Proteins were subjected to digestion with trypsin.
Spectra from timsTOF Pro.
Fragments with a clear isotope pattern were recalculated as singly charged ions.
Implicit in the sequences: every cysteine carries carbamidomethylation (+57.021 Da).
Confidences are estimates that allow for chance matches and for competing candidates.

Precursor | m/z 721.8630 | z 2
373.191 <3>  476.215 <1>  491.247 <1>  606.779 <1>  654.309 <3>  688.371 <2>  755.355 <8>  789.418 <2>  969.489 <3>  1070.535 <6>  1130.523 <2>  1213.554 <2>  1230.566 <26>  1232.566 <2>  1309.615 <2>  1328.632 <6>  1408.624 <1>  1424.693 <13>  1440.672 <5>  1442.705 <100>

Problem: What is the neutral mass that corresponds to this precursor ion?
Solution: 1441.711 Da; that is (m/z − 1.00728) times 2.

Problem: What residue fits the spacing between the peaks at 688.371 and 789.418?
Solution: Spacing 101.047 -> threonine (T), residue mass 101.048.

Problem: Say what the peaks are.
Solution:
* 491.247 = y4
* 654.309 = y5 +Y
* 755.355 = y6 +T
* 969.489 = y7 +K(+86.04)
* 1070.535 = y8 +T
* 1230.566 = y9 +C
* 373.191 = b3 +LVC
* 688.371 = b5 +TK(+86.04)
* 789.418 = b6 +T
* 606.779 = y9-H2O++
* 476.215 = CTK(+86.04) internal

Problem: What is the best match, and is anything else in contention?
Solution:
* LVCTK(+86.04)TYNTEK [highly likely]

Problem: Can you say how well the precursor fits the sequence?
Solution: The error is -0.6 ppm relative to the theoretical m/z of 721.8634.

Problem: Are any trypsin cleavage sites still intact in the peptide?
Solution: No missed sites.

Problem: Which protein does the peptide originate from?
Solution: Transmembrane 9 superfamily member 2 (Tm9sf2, P58021), residues 121 to 131.